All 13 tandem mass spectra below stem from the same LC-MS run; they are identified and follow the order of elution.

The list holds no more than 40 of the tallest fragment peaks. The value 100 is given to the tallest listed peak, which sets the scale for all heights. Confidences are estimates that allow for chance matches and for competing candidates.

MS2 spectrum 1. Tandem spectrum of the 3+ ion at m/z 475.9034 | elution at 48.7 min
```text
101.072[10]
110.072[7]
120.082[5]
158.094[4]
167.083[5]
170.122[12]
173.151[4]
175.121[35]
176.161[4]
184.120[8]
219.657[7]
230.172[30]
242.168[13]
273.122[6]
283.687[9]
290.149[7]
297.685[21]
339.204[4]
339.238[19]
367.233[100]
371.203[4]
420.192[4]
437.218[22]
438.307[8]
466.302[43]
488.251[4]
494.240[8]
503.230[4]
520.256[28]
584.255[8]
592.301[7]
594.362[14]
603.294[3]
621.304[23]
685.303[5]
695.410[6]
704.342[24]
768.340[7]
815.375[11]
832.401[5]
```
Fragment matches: 175.121 [y(1)], 290.149 [y(2)], 437.218 [y(3)], 584.255 [y(4)], 685.303 [y(5)], 367.233 [b(1)], 184.120 [b(1)++], 466.302 [b(2)], 594.362 [b(3)], 297.685 [b(3)++], 371.203 [b(4)++], 158.094 [y(1)-NH3], 273.122 [y(2)-NH3], 420.192 [y(3)-NH3], 520.256 [y(4)-CH4SO], 621.304 [y(5)-CH4SO], 768.340 [y(6)-CH4SO], 339.238 [a(1)], 438.307 [a(2)], 101.072 [Q immonium], 110.072 [H immonium], 120.082 [F immonium], 230.172 [cleaved tag]
Matches:
- (tmt)-HVQM(ox)TM(ox)FDR (0.99)
Bonds covered: 8 of 8 | From protein: GTPase Obg (obg, B8FUR9) | Taxon: Desulfitobacterium hafniense | Stretches of unproven order: none

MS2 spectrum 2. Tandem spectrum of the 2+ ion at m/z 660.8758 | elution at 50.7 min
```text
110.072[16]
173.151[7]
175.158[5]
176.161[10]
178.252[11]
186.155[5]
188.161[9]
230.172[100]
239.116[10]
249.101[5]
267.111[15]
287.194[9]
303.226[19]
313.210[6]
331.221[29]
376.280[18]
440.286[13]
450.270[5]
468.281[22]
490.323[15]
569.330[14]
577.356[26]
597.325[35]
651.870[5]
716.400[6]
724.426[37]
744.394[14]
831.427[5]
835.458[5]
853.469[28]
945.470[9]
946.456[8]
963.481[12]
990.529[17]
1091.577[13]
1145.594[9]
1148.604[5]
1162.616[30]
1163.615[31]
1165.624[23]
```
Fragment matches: 376.280 [y(1)], 490.323 [y(2)], 577.356 [y(3)], 724.426 [y(4)], 853.469 [y(5)], 990.529 [y(6)], 331.221 [b(1)], 468.281 [b(2)], 597.325 [b(3)], 744.394 [b(4)], 831.427 [b(5)], 945.470 [b(6)], 835.458 [y(5)-H2O], 450.270 [b(2)-H2O], 303.226 [a(1)], 440.286 [a(2)], 569.330 [a(3)], 716.400 [a(4)], 651.870 [p-H2O++], 239.116 [int. HE-CO], 249.101 [int. HE-H2O], 267.111 [int. HE], 110.072 [H immonium], 230.172 [cleaved tag]
Matches:
- (tmt)-THEFSNK(tmt) (0.99)
Bonds covered: 6 of 6 | From protein: histidine kinase (Dhaf_1240, B8G182) | Taxon: Desulfitobacterium hafniense | Stretches of unproven order: none

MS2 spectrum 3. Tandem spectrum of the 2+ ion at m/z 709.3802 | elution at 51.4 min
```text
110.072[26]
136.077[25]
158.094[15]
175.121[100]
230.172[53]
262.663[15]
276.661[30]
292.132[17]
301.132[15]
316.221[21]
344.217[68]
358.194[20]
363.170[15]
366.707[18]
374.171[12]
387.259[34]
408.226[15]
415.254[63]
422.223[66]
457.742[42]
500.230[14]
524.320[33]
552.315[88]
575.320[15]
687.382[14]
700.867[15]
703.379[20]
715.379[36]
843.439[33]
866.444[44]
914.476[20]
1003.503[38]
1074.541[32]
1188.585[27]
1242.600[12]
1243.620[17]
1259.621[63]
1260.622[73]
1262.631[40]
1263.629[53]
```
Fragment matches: 175.121 [y(1)], 575.320 [y(5)], 703.379 [y(6)], 866.444 [y(7)], 1003.503 [y(8)], 1074.541 [y(9)], 344.217 [b(1)], 415.254 [b(2)], 552.315 [b(3)], 715.379 [b(4)], 843.439 [b(5)], 422.223 [b(5)++], 914.476 [b(6)], 457.742 [b(6)++], 158.094 [y(1)-NH3], 374.171 [y(3)-NH3], 316.221 [a(1)], 387.259 [a(2)], 524.320 [a(3)], 687.382 [a(4)], 700.867 [p-NH3++], 292.132 [int. YQ], 301.132 [int. HY], 363.170 [int. YQA], 500.230 [int. AHYQ], 110.072 [H immonium], 136.077 [Y immonium], 230.172 [cleaved tag]
Matches:
- (tmt)-NAHYQALTDR (0.99)
Bonds covered: 7 of 9 | From protein: Oligopeptidase F (Dhaf_3050, B8G012) | Taxon: Desulfitobacterium hafniense | Stretches of unproven order: L7-D9

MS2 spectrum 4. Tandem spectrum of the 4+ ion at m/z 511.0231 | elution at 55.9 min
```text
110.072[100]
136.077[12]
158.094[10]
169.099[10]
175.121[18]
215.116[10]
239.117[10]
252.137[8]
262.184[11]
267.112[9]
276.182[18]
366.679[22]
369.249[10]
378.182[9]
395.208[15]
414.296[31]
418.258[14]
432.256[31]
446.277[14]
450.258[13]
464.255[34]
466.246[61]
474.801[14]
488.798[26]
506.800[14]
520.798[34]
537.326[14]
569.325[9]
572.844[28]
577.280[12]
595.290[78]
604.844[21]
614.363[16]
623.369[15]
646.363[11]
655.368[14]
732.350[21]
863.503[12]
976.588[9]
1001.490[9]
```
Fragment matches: 175.121 [y(1)], 395.208 [y(3)], 466.246 [y(4)], 595.290 [y(5)], 732.350 [y(6)], 366.679 [y(6)++], 1001.490 [y(9)], 464.255 [b(6)++], 520.798 [b(7)++], 569.325 [b(8)++], 604.844 [b(9)++], 655.368 [b(10)++], 158.094 [y(1)-NH3], 215.116 [y(2)-NH3], 378.182 [y(3)-NH3], 577.280 [y(5)-H2O], 863.503 [b(6)-CH4SO], 976.588 [b(7)-CH4SO], 646.363 [b(10)-H2O++], 169.099 [int. PA], 239.117 [int. TH], 267.112 [int. HE], 110.072 [H immonium], 136.077 [Y immonium]
Matches:
- (tmt)-RPPAM(ox)EIPATHEAYGR (0.99)
Bonds covered: 9 of 15 | From protein: Sigma54 specific transcriptional regulator, Fis family (Dhaf_1900, B8FQQ1) | Taxon: Desulfitobacterium hafniense | Stretches of unproven order: R1-E6, Y14-G15

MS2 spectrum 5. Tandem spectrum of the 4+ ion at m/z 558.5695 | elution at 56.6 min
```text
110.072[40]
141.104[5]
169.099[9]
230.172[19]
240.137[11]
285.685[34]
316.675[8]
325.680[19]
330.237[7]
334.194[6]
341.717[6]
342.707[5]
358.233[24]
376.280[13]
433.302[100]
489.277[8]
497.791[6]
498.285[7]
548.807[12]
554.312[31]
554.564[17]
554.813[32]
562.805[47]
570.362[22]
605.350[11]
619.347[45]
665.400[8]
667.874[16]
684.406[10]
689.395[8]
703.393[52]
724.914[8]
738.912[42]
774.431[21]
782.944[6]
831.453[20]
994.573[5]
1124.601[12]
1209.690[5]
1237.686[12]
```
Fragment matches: 376.280 [y(1)], 433.302 [y(2)], 570.362 [y(3)], 285.685 [y(3)++], 684.406 [y(4)], 342.707 [y(4)++], 994.573 [y(8)], 497.791 [y(8)++], 358.233 [b(1)], 341.717 [b(4)++], 498.285 [b(7)++], 1124.601 [b(8)], 562.805 [b(8)++], 1237.686 [b(9)], 619.347 [b(9)++], 667.874 [b(10)++], 703.393 [b(11)++], 738.912 [b(12)++], 774.431 [b(13)++], 831.453 [b(14)++], 334.194 [y(4)-NH3++], 665.400 [b(4)-NH3], 489.277 [b(7)-H2O++], 330.237 [a(1)], 1209.690 [a(9)], 554.312 [p-NH3++++], 141.104 [int. PA-CO], 169.099 [int. PA], 240.137 [int. PAA], 110.072 [H immonium], 230.172 [cleaved tag], 554.564 [p-NH3++++ M+1], 554.813 [p-NH3++++ M+2]
Matches:
- (tmt)-QPARPSEEIPAAANHGK(tmt) (0.99)
Bonds covered: 12 of 16 | From protein: Polymer-forming cytoskeletal protein (Dhaf_4436, B8FVN9) | Taxon: Desulfitobacterium hafniense | Stretches of unproven order: P2-R4, P5-E7

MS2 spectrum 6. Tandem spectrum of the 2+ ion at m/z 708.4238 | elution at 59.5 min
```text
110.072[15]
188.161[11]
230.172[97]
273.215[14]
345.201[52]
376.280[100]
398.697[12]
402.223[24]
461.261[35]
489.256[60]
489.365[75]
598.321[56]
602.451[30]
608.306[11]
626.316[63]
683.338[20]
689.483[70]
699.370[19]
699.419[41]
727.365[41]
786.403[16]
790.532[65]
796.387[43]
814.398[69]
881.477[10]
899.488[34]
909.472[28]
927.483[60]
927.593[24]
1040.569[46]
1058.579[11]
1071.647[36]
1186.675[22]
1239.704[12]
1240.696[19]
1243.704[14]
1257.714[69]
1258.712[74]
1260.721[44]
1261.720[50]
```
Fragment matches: 376.280 [y(1)], 489.365 [y(2)], 602.451 [y(3)], 689.483 [y(4)], 790.532 [y(5)], 927.593 [y(6)], 1071.647 [y(8)], 345.201 [b(1)], 402.223 [b(2)], 489.256 [b(3)], 626.316 [b(4)], 727.365 [b(5)], 814.398 [b(6)], 927.483 [b(7)], 1040.569 [b(8)], 608.306 [b(4)-H2O], 796.387 [b(6)-H2O], 398.697 [b(6)-H2O++], 909.472 [b(7)-H2O], 461.261 [a(3)], 598.321 [a(4)], 699.370 [a(5)], 786.403 [a(6)], 899.488 [a(7)], 699.419 [p-H2O++], 110.072 [H immonium], 230.172 [cleaved tag]
Matches:
- (tmt)-DGSHTSIIK(tmt) (0.99)
Bonds covered: 8 of 8 | From protein: Beta sliding clamp (Dhaf_0002, B8FXW7) | Taxon: Desulfitobacterium hafniense | Stretches of unproven order: none

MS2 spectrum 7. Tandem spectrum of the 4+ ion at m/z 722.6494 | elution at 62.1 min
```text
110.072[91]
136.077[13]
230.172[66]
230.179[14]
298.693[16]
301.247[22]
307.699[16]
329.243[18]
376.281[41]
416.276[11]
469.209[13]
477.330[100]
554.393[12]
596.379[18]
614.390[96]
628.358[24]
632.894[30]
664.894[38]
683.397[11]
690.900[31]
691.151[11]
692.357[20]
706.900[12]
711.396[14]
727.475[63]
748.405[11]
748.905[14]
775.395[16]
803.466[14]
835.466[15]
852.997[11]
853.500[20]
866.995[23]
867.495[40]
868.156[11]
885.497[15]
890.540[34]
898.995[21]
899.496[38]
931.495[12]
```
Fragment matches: 376.281 [y(1)], 477.330 [y(2)], 614.390 [y(3)], 307.699 [y(3)++], 727.475 [y(4)], 890.540 [y(5)], 748.405 [y(10)++], 329.243 [b(1)], 416.276 [b(2)], 692.357 [b(4)], 596.379 [y(3)-H2O], 298.693 [y(3)-H2O++], 628.358 [b(4)-CH4SO], 775.395 [b(5)-CH4SO], 301.247 [a(1)], 469.209 [int. PENQ], 554.393 [int. PVK(tmt)], 110.072 [H immonium], 136.077 [Y immonium], 230.172 [cleaved tag], 748.905 [y(10)++ M+1]
Matches:
- (tmt)-VSM(ox)EM(ox)PVK(tmt)PENQHYLHTK(tmt) (0.99)
Bonds covered: 9 of 17 | From protein: Riboflavin biosynthesis protein RibBA (ribBA, B8FXB5) | Taxon: Desulfitobacterium hafniense | Stretches of unproven order: M3-E4, M5-K8, P9-H13

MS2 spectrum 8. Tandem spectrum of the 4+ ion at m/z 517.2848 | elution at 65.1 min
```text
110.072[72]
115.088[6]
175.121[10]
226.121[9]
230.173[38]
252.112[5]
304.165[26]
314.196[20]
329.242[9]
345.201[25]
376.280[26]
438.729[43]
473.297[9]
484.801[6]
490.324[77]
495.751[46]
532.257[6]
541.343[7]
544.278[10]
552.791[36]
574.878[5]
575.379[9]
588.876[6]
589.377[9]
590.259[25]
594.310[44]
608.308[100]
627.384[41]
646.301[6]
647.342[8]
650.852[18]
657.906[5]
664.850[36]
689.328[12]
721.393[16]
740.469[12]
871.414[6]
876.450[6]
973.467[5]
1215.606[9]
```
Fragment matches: 175.121 [y(1)], 304.165 [y(2)], 590.259 [y(5)], 689.328 [y(6)], 329.242 [b(1)], 110.072 [H immonium], 230.173 [cleaved tag]
Matches:
- (tmt)-VPSRPLLM(ox)THVGNDER (0.90)
Bonds covered: 5 of 15 | From protein: NADH dehydrogenase (Ubiquinone) 30 kDa subunit (Dhaf_4284, B8FUL9) | Taxon: Desulfitobacterium hafniense | Stretches of unproven order: P2-H10, G12-D14
Likely also present: (tmt)-DYRPDNPQILHNK(tmt) [z=4] - 376.280 [y(1)], 490.324 [y(2)], 627.384 [y(3)], 740.469 [y(4)], 876.450 [b(5)], 1215.606 [b(8)]

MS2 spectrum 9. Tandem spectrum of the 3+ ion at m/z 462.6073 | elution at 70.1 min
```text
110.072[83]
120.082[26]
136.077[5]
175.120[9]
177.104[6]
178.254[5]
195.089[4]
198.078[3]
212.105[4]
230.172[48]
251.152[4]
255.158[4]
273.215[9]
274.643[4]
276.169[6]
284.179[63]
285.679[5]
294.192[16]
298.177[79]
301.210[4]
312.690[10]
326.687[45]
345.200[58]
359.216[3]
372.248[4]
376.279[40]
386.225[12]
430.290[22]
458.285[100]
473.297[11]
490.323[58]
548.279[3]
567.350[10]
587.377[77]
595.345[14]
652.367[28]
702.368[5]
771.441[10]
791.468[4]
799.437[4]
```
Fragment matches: 376.279 [y(1)], 490.323 [y(2)], 587.377 [y(3)], 294.192 [y(3)++], 791.468 [y(5)], 345.200 [b(1)], 458.285 [b(2)], 595.345 [b(3)], 298.177 [b(3)++], 652.367 [b(4)], 326.687 [b(4)++], 799.437 [b(5)], 473.297 [y(2)-NH3], 285.679 [y(3)-NH3++], 359.216 [y(4)-NH3++], 430.290 [a(2)], 567.350 [a(3)], 771.441 [a(5)], 195.089 [int. HG], 212.105 [int. PN], 251.152 [int. LH], 110.072 [H immonium], 120.082 [F immonium], 230.172 [cleaved tag]
Matches:
- (tmt)-DLHGFPNK(tmt) (0.99)
Bonds covered: 7 of 7 | Stretches of unproven order: none

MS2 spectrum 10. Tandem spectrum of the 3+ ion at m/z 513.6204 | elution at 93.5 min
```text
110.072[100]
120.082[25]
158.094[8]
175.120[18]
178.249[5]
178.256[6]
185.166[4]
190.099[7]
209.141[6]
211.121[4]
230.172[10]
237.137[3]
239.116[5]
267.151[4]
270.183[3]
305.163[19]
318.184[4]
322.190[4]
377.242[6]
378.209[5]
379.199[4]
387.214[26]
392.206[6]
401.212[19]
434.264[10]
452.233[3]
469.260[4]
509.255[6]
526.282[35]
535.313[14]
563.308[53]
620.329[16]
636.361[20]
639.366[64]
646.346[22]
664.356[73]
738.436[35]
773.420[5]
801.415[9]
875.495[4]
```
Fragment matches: 175.120 [y(1)], 322.190 [y(2)], 469.260 [y(3)], 526.282 [y(4)], 639.366 [y(5)], 738.436 [y(6)], 875.495 [y(7)], 377.242 [b(1)], 434.264 [b(2)], 563.308 [b(3)], 664.356 [b(4)], 801.415 [b(5)], 401.212 [b(5)++], 158.094 [y(1)-NH3], 305.163 [y(2)-NH3], 452.233 [y(3)-NH3], 509.255 [y(4)-NH3], 646.346 [b(4)-H2O], 392.206 [b(5)-H2O++], 535.313 [a(3)], 636.361 [a(4)], 773.420 [a(5)], 209.141 [int. HV-CO], 211.121 [int. TH-CO], 237.137 [int. HV], 239.116 [int. TH], 270.183 [int. VIG], 318.184 [int. IGF], 110.072 [H immonium], 120.082 [F immonium], 230.172 [cleaved tag]
Matches:
- (tmt)-FGETHVIGFFR (0.99)
Bonds covered: 10 of 10 | From protein: Nudix hydrolase domain-containing protein (Dhaf_3823, B8FRS9) | Taxon: Desulfitobacterium hafniense | Stretches of unproven order: none

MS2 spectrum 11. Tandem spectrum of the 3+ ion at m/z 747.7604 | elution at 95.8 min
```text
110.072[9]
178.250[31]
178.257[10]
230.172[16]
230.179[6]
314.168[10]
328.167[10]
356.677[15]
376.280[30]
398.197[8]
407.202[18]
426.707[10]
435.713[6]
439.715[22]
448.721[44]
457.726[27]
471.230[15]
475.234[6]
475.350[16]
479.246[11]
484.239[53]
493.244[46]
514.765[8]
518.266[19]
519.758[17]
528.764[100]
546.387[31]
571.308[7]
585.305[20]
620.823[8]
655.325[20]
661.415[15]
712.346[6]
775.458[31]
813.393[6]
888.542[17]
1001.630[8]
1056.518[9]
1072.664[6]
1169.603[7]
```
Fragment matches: 376.280 [y(1)], 475.350 [y(2)], 546.387 [y(3)], 661.415 [y(4)], 775.458 [y(5)], 888.542 [y(6)], 1001.630 [y(7)], 1072.664 [y(8)], 518.266 [b(3)], 655.325 [b(4)], 328.167 [b(4)++], 712.346 [b(5)], 356.677 [b(5)++], 813.393 [b(6)], 407.202 [b(6)++], 457.726 [b(7)++], 493.244 [b(8)++], 1056.518 [b(9)], 528.764 [b(9)++], 1169.603 [b(10)], 585.305 [b(10)++], 620.823 [b(11)++], 398.197 [b(6)-H2O++], 448.721 [b(7)-H2O++], 484.239 [b(8)-H2O++], 519.758 [b(9)-H2O++], 110.072 [H immonium], 230.172 [cleaved tag]
Matches:
- (tmt)-C(cam)GAHGTTAALALLNDAVK(tmt) (0.99)
Bonds covered: 15 of 17 | From protein: UPF0210 protein Dhaf_1127 (Dhaf_1127, B8FZW3) | Taxon: Desulfitobacterium hafniense | Stretches of unproven order: C1-A3

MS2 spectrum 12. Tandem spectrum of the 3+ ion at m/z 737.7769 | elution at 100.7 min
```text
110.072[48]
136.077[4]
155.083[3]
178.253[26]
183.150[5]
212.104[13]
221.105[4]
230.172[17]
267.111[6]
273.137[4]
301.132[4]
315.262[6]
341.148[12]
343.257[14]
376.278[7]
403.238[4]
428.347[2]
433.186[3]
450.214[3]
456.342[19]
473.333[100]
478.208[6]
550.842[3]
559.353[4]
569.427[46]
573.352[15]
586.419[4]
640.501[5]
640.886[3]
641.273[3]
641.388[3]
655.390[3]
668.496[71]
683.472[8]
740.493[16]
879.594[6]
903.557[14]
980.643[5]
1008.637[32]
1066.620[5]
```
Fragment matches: 376.278 [y(1)], 473.333 [y(2)], 586.419 [y(3)], 683.472 [y(4)], 740.493 [y(5)], 903.557 [y(6)], 1066.620 [y(7)], 343.257 [b(1)], 456.342 [b(2)], 569.427 [b(3)], 668.496 [b(4)], 879.594 [b(6)], 1008.637 [b(7)], 573.352 [b(8)++], 315.262 [a(1)], 428.347 [a(2)], 640.501 [a(4)], 980.643 [a(7)], 155.083 [int. GP], 212.104 [int. PN], 267.111 [int. EH], 273.137 [int. HY-CO], 301.132 [int. HY], 341.148 [int. PNE], 478.208 [int. PNEH], 641.273 [int. PNEHY], 110.072 [H immonium], 136.077 [Y immonium], 230.172 [cleaved tag]
Matches:
- (tmt)-LILVPNEHYYGPIPK(tmt) (0.99)
Bonds covered: 13 of 14 | From protein: Extracellular solute-binding protein family 5 (Dhaf_2550, B8FV68) | Taxon: Desulfitobacterium hafniense | Stretches of unproven order: P5-N6

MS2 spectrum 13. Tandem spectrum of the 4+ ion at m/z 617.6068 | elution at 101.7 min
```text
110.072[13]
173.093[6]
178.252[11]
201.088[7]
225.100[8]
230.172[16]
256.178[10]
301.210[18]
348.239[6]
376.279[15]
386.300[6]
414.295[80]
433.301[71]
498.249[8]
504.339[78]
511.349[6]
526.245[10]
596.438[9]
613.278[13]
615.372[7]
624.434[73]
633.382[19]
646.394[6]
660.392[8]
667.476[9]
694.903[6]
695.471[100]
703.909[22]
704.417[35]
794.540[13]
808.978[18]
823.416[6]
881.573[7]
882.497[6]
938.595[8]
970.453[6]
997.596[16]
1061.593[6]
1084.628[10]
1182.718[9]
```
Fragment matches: 376.279 [y(1)], 433.301 [y(2)], 504.339 [y(3)], 633.382 [y(4)], 704.417 [y(5)], 1061.593 [y(8)], 301.210 [b(1)], 414.295 [b(2)], 511.349 [b(3)], 624.434 [b(4)], 695.471 [b(5)], 794.540 [b(6)], 881.573 [b(7)], 938.595 [b(8)], 1182.718 [b(10)], 660.392 [b(11)++], 703.909 [b(12)++], 808.978 [b(14)++], 882.497 [b(15)++], 615.372 [y(4)-H2O], 997.596 [y(8)-CH4SO], 1084.628 [y(9)-CH4SO], 694.903 [b(12)-H2O++], 386.300 [a(2)], 596.438 [a(4)], 667.476 [a(5)], 173.093 [int. AE-CO], 201.088 [int. AE], 225.100 [int. HS], 110.072 [H immonium], 230.172 [cleaved tag]
Matches:
- (tmt)-ALPLAVSGPFHSPLM(ox)AEAGK(tmt) (0.99)
Bonds covered: 17 of 19 | From protein: Malonyl CoA-acyl carrier protein transacylase (Dhaf_3818, B8FRS4) | Taxon: Desulfitobacterium hafniense | Stretches of unproven order: P9-F10, P13-L14

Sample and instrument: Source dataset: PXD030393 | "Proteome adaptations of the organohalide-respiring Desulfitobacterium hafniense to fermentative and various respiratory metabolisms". Organism of origin: Desulfitobacterium hafniense DCB-2. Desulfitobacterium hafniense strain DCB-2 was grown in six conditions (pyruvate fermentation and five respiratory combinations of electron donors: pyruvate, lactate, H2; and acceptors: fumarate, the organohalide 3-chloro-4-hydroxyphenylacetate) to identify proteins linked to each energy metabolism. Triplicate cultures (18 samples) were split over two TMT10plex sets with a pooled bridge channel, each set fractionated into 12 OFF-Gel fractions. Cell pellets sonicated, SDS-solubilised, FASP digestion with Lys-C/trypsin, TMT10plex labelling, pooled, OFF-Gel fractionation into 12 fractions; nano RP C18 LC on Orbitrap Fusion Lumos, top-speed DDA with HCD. Sample details: strain: DCB-2; material: cells; extract: OFF-Gel peptide fraction; fraction: 09. Digest: trypsin. Data were collected with HCD fragmentation on Orbitrap Fusion Lumos.